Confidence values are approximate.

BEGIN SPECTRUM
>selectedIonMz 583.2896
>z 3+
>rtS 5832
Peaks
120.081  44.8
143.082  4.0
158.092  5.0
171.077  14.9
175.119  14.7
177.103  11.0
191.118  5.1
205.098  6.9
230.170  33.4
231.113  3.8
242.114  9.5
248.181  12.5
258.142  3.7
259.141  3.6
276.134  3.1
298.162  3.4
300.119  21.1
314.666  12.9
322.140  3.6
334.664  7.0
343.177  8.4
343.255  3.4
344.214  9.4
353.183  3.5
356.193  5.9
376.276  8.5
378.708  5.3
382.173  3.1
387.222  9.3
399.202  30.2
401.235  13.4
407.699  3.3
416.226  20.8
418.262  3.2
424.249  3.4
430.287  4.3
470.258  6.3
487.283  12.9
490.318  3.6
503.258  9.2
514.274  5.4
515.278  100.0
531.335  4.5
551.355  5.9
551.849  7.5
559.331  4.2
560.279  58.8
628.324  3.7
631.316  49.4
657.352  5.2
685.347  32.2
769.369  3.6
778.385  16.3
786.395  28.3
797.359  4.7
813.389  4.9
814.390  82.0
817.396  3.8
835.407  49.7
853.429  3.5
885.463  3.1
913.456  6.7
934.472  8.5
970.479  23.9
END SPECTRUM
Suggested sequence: [TMT6plex]-NGNP[Oxidation]GEVGFAGSP[Oxidation]GAR
Estimated probability: 0.75
Observed mass: 1746.847 Da
Matched peaks:
- 120.081: imm F
- 143.082: internal P[Oxidation]G-CO
- 158.092: y1-NH3
- 171.077: internal P[Oxidation]G
- 175.119: y1
- 177.103: internal GF-CO
- 205.098: internal GF
- 230.170: cleaved tag
- 242.114: internal P[Oxidation]GA
- 276.134: internal GFA
- 300.119: internal P[Oxidation]GE
- 344.214: b1
- 399.202: y4-NH3
- 401.235: b2
- 416.226: y4
- 487.283: a3
- 503.258: y5
- 515.278: b3
- 560.279: y6
- 628.324: b4
- 631.316: y7
- 657.352: a5
- 685.347: b5
- 778.385: y8
- 786.395: a6
- 797.359: b6-NH3
- 814.390: b6
- 817.396: y9-H2O
- 835.407: y9
- 885.463: a7
- 913.456: b7
- 934.472: y10
- 970.479: b8

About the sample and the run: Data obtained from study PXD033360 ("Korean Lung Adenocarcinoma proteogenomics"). The sample was taken from Homo sapiens. Experimental condition: material: lung tissue; clinical group: never-smoker lung adenocarcinoma without EGFR or ALK alteration; extract: tryptic peptides, high-pH reversed-phase fraction, global proteome; fraction: 21. The proteins underwent trypsin digestion. Run on Q Exactive, fragmented with HCD.